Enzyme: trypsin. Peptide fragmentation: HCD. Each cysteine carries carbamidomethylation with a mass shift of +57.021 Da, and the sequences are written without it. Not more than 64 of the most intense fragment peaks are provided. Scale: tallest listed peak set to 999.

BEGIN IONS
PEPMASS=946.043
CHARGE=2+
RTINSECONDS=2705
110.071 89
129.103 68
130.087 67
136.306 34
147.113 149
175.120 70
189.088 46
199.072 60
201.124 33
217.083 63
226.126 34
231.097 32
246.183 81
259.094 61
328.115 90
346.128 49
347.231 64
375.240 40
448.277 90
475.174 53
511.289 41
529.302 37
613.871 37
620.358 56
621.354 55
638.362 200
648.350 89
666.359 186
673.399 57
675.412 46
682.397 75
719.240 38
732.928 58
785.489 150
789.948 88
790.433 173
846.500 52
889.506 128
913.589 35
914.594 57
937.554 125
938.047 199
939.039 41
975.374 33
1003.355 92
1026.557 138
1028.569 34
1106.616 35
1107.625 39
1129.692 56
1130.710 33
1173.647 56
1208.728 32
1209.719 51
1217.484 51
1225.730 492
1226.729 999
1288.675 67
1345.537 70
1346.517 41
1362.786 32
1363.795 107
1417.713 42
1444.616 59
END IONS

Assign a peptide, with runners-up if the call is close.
{"LSINTHPSQKPLSITVR": "99%"}

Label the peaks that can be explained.
1225.730 -> y11 | 638.362 -> a6 | 666.359 -> b6 | 785.489 -> y7 | 889.506 -> y16^2 | 648.350 -> b6-H2O | 110.071 -> imm(H) | 175.120 -> y1 | 511.289 -> b5-H2O | 375.240 -> y3 | 529.302 -> b5 | 913.589 -> y8 | 201.124 -> b2 | 1362.786 -> y12
Apparently also in the isolation window: DTEEEDFHVDQVTTVK, 2+, precursor 946.43. Ions: 147.113 -> y1 | 217.083 -> b2 | 246.183 -> y2 | 346.128 -> b3 | 347.231 -> y3 | 448.277 -> y4 | 675.412 -> y6 | 719.240 -> b6 | 790.433 -> y7 | 1026.557 -> y9 | 1417.713 -> y12